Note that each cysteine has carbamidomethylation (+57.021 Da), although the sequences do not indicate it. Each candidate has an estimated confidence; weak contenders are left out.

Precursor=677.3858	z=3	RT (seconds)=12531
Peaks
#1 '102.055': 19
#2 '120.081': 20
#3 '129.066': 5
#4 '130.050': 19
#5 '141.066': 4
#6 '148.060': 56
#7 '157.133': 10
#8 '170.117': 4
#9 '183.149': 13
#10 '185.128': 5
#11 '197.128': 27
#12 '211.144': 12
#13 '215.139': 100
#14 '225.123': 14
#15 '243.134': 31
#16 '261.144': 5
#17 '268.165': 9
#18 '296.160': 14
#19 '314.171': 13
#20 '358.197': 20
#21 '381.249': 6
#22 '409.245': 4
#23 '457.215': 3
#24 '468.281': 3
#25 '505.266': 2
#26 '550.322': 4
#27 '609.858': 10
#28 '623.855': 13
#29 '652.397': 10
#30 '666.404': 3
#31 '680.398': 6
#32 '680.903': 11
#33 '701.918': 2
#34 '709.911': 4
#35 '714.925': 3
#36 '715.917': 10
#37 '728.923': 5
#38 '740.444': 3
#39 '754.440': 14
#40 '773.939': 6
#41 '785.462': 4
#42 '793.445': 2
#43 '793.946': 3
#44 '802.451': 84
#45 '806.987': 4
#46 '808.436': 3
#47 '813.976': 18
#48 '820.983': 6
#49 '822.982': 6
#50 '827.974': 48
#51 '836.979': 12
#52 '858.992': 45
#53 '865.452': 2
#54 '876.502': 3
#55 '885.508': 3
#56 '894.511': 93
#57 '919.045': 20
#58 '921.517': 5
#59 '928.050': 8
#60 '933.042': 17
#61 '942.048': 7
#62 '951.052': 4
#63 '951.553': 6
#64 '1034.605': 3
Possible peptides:
1) ELALGQDRILIRFFPLE | very strong, 99%
Mass error: -0.2 ppm | Source protein: D-dopachrome decarboxylase (DDT, P30046) | Protein positions: 88-104 | Taxon: Homo sapiens | Order taken from the database: R8-I9, R12-F13
Assignments: a1 = 102.055, imm F = 120.081, y1-H2O = 130.050, y1 = 148.060, internal-LA-CO = 157.133, internal-PL-CO = 183.149, internal-LA = 185.128, internal-PL = 211.144, a2 = 215.139, b2-H2O = 225.123, b2 = 243.134, y2 = 261.144, b3-H2O = 296.160, b3 = 314.171, y3 = 358.197, b4-H2O = 409.245, internal-GQDR = 457.215, y4 = 505.266, y10++ = 652.397, b12-H2O++ = 680.903, y11++ = 709.911, b13-H2O++ = 754.440, y12++ = 773.939, y13-H2O++ = 793.445, y13-H2O++ 13C = 793.946, y13++ = 802.451, y6 = 808.436, b14-H2O++ = 827.974, b14++ = 836.979, y14++ = 858.992, b8-H2O = 865.452, b15-H2O++ = 876.502, b15++ = 885.508, y15++ = 894.511, y7 = 921.517, b16-H2O++ = 933.042, b16++ = 942.048, y16++ = 951.052, y16++ 13C = 951.553, y8 = 1034.605

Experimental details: Sample source (organism): Homo sapiens. Recorded for this sample: method: Q Exactive, LC-MS/MS. Dissociation method: HCD.